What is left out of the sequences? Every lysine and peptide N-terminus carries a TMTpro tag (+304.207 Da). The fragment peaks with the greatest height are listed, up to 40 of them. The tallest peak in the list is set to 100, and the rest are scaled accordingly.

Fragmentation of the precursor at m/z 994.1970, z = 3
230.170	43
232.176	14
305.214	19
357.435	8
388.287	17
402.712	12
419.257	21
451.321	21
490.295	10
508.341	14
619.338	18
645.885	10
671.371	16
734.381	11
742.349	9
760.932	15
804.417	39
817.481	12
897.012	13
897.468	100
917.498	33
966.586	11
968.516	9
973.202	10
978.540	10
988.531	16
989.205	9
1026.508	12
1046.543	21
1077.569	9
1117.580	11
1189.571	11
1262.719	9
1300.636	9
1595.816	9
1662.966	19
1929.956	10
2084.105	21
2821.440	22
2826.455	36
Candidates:
1) NAENAIEALKEYEPEM(diox)GK (confidence 90%)
Mods: dioxidation on M16 | Calculated mass: 2979.5681 Da | Precursor error: +0.4 ppm | Matched intensity: 54% | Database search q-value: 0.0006 | Neutral mass: 2979.569 Da | Stretches of unproven order: N4-A5, L9-K10, P14-E15
Fragment assignments: 305.214 intact tag | 419.257 b1 | 451.321 y1 | 490.295 b2 | 508.341 y2 | 619.338 b3 | 671.371 y3 | 804.417 b5 | 897.468 y5 | 917.498 b6 | 1026.508 y6 | 1046.543 b7 | 1117.580 b8 | 1189.571 y7 | 1662.966 b10 | 2084.105 b13

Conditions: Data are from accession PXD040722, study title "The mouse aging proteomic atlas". Origin (species): Mus musculus. Proteins were subjected to digestion with trypsin. The instrument used was Orbitrap Fusion Lumos.